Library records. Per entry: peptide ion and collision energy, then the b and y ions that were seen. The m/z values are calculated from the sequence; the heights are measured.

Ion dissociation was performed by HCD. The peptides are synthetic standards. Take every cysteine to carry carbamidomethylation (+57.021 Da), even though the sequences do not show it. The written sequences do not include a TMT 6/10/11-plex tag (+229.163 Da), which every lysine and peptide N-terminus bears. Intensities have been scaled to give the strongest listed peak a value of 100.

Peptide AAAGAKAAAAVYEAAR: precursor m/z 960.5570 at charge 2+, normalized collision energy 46
[1212.746,4] [b10]
[1141.709,6] [b9]
[1070.672,10] [b8]
[999.635,11] [b7]
[992.516,11] [y10]
[928.598,14] [b6]
[921.479,10] [y9]
[850.442,10] [y8]
[802.464,7] [b13^2]
[779.405,9] [y7]
[774.938,3] [y14^2]
[739.420,3] [y13^2]
[737.943,6] [b12^2]
[708.367,7] [y6]
[656.411,16] [b11^2]
[609.299,12] [y5]
[606.877,62] [b10^2]
[571.358,94] [b9^2]
[535.840,45] [b8^2]
[500.303,58] [b4]
[446.236,11] [y4]
[443.282,42] [b3]
[372.244,85] [b2]
[317.193,57] [y3]
[301.207,100] [b1]
[246.156,12] [y2]
[175.119,85] [y1]

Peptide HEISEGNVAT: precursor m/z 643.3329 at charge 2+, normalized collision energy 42
[996.495,73] [b7]
[882.452,49] [b6]
[825.430,24] [b5]
[696.388,32] [b4]
[609.356,71] [b3]
[548.285,3] [b8^2]
[498.751,9] [b7^2]
[496.272,100] [b2]
[441.730,19] [b6^2]
[413.219,12] [b5^2]
[404.214,15] [y4]
[367.229,38] [b1]
[191.103,7] [y2]
[120.066,9] [y1]

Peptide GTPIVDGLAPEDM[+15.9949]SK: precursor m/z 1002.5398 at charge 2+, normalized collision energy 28
[1394.736,9] [b12]
[1307.635,4] [y10]
[1192.608,22] [y9]
[1053.614,35] [b9]
[1022.503,13] [y7]
[982.577,26] [b8]
[951.465,43] [y6]
[869.493,9] [b7]
[812.472,100] [b6]
[808.924,4] [y13^2]
[725.370,9] [y4]
[697.445,26] [b5]
[610.343,35] [y3]
[598.376,30] [b4]
[463.308,13] [y2]
[388.239,96] [b2]
[376.276,22] [y1]
[287.192,13] [b1]

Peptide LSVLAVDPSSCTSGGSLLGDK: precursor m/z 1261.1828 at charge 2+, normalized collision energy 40
[1594.794,28] [y14]
[1497.742,6] [y13]
[1410.710,5] [y12]
[1323.678,6] [y11]
[1163.647,8] [y10]
[1062.599,12] [y9]
[975.567,19] [y8]
[927.571,73] [b7]
[918.546,10] [y7]
[861.524,9] [y6]
[812.544,21] [b6]
[774.492,7] [y5]
[713.476,76] [b5]
[661.408,23] [y4]
[642.439,83] [b4]
[548.324,36] [y3]
[529.355,70] [b3]
[491.303,9] [y2]
[430.286,72] [b2]
[376.276,100] [y1]
[343.254,51] [b1]

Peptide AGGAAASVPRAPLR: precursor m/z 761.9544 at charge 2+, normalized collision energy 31
[715.394,65] [b7]
[709.447,38] [y6]
[674.899,56] [b13^2]
[628.362,36] [b6]
[618.357,8] [b12^2]
[611.854,11] [y13^2]
[583.344,4] [y12^2]
[569.830,22] [b11^2]
[557.324,44] [b5]
[554.833,5] [y11^2]
[534.312,43] [b10^2]
[519.314,5] [y10^2]
[486.287,41] [b4]
[483.796,3] [y9^2]
[456.293,43] [y4]
[415.250,25] [b3]
[385.256,41] [y3]
[358.229,23] [b2]
[301.207,65] [b1]
[288.203,2] [y2]
[175.119,100] [y1]

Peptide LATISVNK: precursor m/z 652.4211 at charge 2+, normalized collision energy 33
[961.588,78] [y7]
[928.567,18] [b7]
[890.551,58] [y6]
[814.524,21] [b6]
[789.503,42] [y5]
[715.455,36] [b5]
[676.419,100] [y4]
[628.423,55] [b4]
[589.387,26] [y3]
[515.339,63] [b3]
[490.319,54] [y2]
[414.291,68] [b2]
[376.276,39] [y1]
[343.254,97] [b1]

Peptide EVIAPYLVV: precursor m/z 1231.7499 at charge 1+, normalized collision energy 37
[1015.603,2] [b7]
[902.518,7] [b6]
[739.455,4] [b5]
[642.402,45] [b4]
[571.365,78] [b3]
[458.281,100] [b2]
[359.213,70] [b1]

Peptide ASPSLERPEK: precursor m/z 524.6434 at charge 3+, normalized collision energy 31
[814.451,23] [b6]
[685.408,29] [b5]
[636.361,35] [y9^2]
[602.371,100] [y3]
[598.827,13] [b9^2]
[592.845,23] [y8^2]
[572.324,26] [b4]
[544.319,2] [y7^2]
[505.318,10] [y2]
[485.780,71] [b7^2]
[444.261,3] [y5^2]
[388.239,11] [b2]
[379.740,36] [y4^2]
[376.276,24] [y1]
[301.689,27] [y3^2]
[301.207,10] [b1]

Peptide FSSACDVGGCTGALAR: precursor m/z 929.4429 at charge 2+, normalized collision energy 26
[1683.767,13] [b15]
[1612.730,9] [b14]
[1499.646,7] [b13]
[1481.647,36] [y15]
[1394.615,19] [y14]
[1371.587,9] [b11]
[1307.583,13] [y13]
[1236.546,19] [y12]
[1110.509,7] [b9]
[1076.515,12] [y11]
[996.466,23] [b7]
[961.488,100] [y10]
[862.420,28] [y9]
[805.398,7] [y8]
[782.370,11] [b5]
[622.340,19] [b4]
[551.303,18] [b3]
[464.271,16] [b2]
[377.239,37] [b1]
[246.156,5] [y2]
[175.119,45] [y1]

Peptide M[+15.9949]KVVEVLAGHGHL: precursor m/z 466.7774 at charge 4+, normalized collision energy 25
[803.452,2] [y8]
[704.384,9] [y7]
[701.431,4] [b9^2]
[672.920,4] [b8^2]
[637.401,24] [b7^2]
[591.300,41] [y6]
[580.859,100] [b6^2]
[578.336,19] [b12^3]
[532.650,3] [b11^3]
[531.325,70] [b5^2]
[520.263,26] [y5]
[463.241,5] [y4]
[417.270,7] [b3^2]
[402.230,3] [y8^2]
[352.696,9] [y7^2]
[326.182,6] [y3]
[296.154,15] [y6^2]
[269.161,4] [y2]
[260.635,8] [y5^2]
[232.124,5] [y4^2]
[132.102,5] [y1]

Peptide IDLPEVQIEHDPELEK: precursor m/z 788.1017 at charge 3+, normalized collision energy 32
[1338.710,1] [y9]
[1266.714,11] [b9]
[1225.626,4] [y8]
[1137.672,7] [b8]
[1096.584,9] [y7]
[1024.588,20] [b7]
[959.525,19] [y6]
[953.012,1] [y14^2]
[896.529,19] [b6]
[872.951,3] [b13^2]
[844.498,100] [y5]
[797.461,33] [b5]
[783.422,3] [y11^2]
[759.904,50] [b11^2]
[747.445,4] [y4]
[702.390,10] [b10^2]
[669.859,3] [y9^2]
[618.402,11] [y3]
[613.317,3] [y8^2]
[571.365,23] [b3]
[548.795,14] [y7^2]
[505.318,11] [y2]
[458.281,21] [b2]
[422.753,3] [y5^2]
[376.276,14] [y1]
[343.254,4] [b1]

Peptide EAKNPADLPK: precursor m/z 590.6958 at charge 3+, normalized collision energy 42
[1184.668,10] [b7]
[901.551,7] [b4]
[869.529,18] [y6]
[787.508,3] [b3]
[772.477,5] [y5]
[706.437,7] [y9^2]
[701.440,13] [y4]
[649.379,9] [b8^2]
[592.837,100] [b7^2]
[586.413,39] [y3]
[535.324,10] [b6^2]
[499.805,7] [b5^2]
[473.328,92] [y2]
[451.279,34] [b4^2]
[430.250,9] [b2]
[394.258,11] [b3^2]
[376.276,39] [y1]
[359.213,18] [b1]
[237.168,2] [y2^2]

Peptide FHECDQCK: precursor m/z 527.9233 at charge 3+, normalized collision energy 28
[1068.465,3] [y6]
[1046.456,6] [b6]
[939.423,13] [y5]
[918.398,23] [b5]
[803.371,6] [b4]
[779.392,37] [y4]
[664.365,36] [y3]
[643.340,36] [b3]
[603.747,5] [b7^2]
[603.266,4] [y7^2]
[536.306,96] [y2]
[534.736,2] [y6^2]
[523.732,42] [b6^2]
[514.298,58] [b2]
[470.215,6] [y5^2]
[459.702,100] [b5^2]
[402.189,38] [b4^2]
[390.200,2] [y4^2]
[377.239,15] [b1]
[376.276,63] [y1]
[332.686,5] [y3^2]
[322.174,36] [b3^2]
[268.657,7] [y2^2]
[257.652,20] [b2^2]